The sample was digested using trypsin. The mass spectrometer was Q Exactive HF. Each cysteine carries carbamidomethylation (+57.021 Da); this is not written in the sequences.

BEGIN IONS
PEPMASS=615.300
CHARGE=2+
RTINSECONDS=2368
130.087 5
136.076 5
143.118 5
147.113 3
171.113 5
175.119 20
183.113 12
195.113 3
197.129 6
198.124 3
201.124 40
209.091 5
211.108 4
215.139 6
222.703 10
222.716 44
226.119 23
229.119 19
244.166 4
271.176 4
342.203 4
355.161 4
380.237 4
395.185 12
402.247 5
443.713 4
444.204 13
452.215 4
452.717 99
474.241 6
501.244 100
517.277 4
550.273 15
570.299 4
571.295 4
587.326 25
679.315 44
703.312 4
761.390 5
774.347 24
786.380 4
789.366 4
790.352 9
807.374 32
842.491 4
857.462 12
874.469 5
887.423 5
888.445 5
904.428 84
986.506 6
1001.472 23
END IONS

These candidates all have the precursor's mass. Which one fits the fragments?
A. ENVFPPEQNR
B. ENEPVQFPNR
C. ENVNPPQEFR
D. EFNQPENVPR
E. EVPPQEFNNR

The peptide is EVPPQEFNNR (E). b and y ions matched to peaks: 3 for A, 3 for B, 3 for C, 1 for D and 9 for E.

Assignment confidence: high
Peak annotations: 175.119 (y1); 550.273 (y4); 679.315 (y5); 807.374 (y6); 904.428 (y7); 452.717 (y7++); 1001.472 (y8); 501.244 (y8++); 229.119 (b2); 789.366 (y6-H2O); 790.352 (y6-NH3); 395.185 (y6-H2O++); 443.713 (y7-H2O++); 444.204 (y7-NH3++); 211.108 (b2-H2O); 201.124 (a2); 195.113 (PP internal); 197.129 (VP internal); 198.124 (PQ-CO internal); 226.119 (PQ internal); 355.161 (PQE internal); 452.215 (PPQE internal)